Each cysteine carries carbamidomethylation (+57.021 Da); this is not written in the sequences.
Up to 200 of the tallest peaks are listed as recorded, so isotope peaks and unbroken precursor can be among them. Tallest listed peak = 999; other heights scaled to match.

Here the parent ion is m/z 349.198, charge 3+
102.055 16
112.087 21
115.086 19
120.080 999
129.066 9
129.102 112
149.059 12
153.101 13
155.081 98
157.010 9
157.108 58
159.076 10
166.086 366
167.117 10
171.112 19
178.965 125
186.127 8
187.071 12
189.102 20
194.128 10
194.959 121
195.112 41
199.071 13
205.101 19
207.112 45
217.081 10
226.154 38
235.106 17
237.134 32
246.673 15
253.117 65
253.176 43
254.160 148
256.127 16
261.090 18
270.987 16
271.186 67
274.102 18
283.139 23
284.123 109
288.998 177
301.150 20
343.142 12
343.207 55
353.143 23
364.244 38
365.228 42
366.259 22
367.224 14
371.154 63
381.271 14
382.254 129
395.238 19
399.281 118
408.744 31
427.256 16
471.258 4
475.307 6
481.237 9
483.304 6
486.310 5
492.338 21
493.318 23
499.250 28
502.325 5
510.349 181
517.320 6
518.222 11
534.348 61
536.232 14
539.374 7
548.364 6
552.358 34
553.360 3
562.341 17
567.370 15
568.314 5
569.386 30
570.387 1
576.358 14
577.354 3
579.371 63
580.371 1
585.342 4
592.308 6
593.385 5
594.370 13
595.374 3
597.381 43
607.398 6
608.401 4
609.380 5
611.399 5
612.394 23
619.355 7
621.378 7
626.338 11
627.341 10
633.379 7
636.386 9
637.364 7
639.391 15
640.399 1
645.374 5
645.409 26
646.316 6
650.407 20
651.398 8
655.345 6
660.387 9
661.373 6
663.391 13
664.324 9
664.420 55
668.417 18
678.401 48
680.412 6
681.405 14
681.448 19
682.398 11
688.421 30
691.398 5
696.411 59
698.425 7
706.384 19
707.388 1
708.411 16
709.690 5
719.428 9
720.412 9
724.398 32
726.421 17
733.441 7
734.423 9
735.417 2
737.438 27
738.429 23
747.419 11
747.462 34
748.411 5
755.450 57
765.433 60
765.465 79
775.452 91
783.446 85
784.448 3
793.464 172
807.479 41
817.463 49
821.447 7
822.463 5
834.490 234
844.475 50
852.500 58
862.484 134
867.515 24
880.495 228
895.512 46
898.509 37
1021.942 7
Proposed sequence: NPPLKSRSF (0.30); else NPPLKRSSF (0.10)
These differ by one swap of neighbours.
Neutral mass: 1044.572 Da
Explained peaks, taking the likeliest candidate:
mz,ion
120.080,immonium F
166.086,y1
880.495,b8
793.464,b7
862.484,b8-H2O
775.452,b7-H2O
765.465,a7
253.117,y2
852.500,a8
112.087,immonium R-NH3
235.106,y2-H2O
637.364,b6
619.355,b6-H2O

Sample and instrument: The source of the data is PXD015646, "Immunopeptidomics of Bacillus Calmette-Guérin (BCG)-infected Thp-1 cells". The study looks for mycobacterial peptides presented by HLA molecules on THP-1 macrophages infected with BCG, to find new tuberculosis vaccine antigens. HLA class I (W6/32) peptides were eluted from infected cells under several conditions (live or heat-killed BCG, with or without IFN-gamma plus anti-IL10, harvested at 1 or 7 days). Each sample was split into two HPLC fraction pools. No protease was added before measurement. Measured on Orbitrap Fusion Lumos.